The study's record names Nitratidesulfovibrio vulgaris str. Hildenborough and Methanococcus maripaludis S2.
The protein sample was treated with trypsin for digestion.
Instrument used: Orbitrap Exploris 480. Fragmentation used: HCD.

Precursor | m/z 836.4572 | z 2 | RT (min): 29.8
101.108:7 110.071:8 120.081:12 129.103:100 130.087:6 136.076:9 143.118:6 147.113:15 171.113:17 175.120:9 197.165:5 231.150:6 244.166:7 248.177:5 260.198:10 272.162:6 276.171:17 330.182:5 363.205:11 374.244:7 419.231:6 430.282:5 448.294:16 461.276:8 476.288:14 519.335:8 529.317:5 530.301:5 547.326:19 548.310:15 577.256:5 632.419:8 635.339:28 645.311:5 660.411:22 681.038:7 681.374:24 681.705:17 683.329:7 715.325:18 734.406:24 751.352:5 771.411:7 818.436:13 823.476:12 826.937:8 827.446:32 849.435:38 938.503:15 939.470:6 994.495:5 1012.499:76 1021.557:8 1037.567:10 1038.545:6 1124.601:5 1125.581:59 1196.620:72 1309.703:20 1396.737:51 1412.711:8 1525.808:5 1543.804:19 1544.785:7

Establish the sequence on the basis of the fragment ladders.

At charge 2+, a precursor m/z of 836.4572 gives a neutral mass of 1670.900 Da.

y ladder as read from the C-terminus, with water plus a proton (19.018) as the base:
y1 147.113: +128.095 = K
y2 260.198: +113.085 = L/I
y3 374.244: +114.046 = N
y4 461.276: +87.032 = S
y5 548.310: +87.034 = S
y6 635.339: +87.029 = S
y7 734.406: +99.067 = V
y8 849.435: +115.029 = D
y9 1012.499: +163.064 = Y
y10 1125.581: +113.082 = L/I
y11 1196.620: +71.039 = A
y12 1309.703: +113.083 = L/I
y13 1396.737: +87.034 = S
y14 1543.804: +147.067 = F
Difference between MH+ and the last y ion: 128.10 = K

b ladder from the N-terminus, baseline proton = 1.007:
b2 276.171: +275.164 = tentatively F + K, order unknown
b3 363.205: +87.034 = S
b4 476.288: +113.083 = L/I
b5 547.326: +71.038 = A
b6 660.411: +113.085 = L/I
b7 823.476: +163.065 = Y
b8 938.503: +115.027 = D
b9 1037.567: +99.064 = V
b10 1124.601: +87.034 = S
b? 1412.711: +288.110 = an unresolved gap
b? 1525.808: +113.097 = L/I
Step from the last b ion to MH+ less water: 128.09 = K

The peptide matched here is KFSIALYDVSSSNLK; its mass is calculated as 1670.888 Da. These steps cannot tell L from I.

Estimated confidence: secure, 99%
Labelled peaks: y1-H2O at 129.10 | y9 at 1012.50 | y11 at 1196.62 | y10 at 1125.58 | y13 at 1396.74 | y8 at 849.44 | precursor-H2O^2 at 827.45 | y6 at 635.34 | y7 at 734.41 | b6 at 660.41 | y12 at 1309.70 | y14 at 1543.80 | b5 at 547.33 | b2 at 276.17 | a4 at 448.29 | y1 at 147.11 | b8 at 938.50 | y5 at 548.31 | b4 at 476.29 | b7 at 823.48 | imm F at 120.08 | b3 at 363.21 | y2 at 260.20 | b9 at 1037.57 | imm Y at 136.08 | b13 at 1412.71 | y4 at 461.28 | a6 at 632.42 | y3 at 374.24 | a1 at 101.11 | int SIA at 272.16 | y1-NH3 at 130.09 | int FSIA at 419.23 | b5-H2O at 529.32 | b5-NH3 at 530.30 | b14 at 1525.81 | b10 at 1124.60 | a2 at 248.18 | y9-H2O at 994.50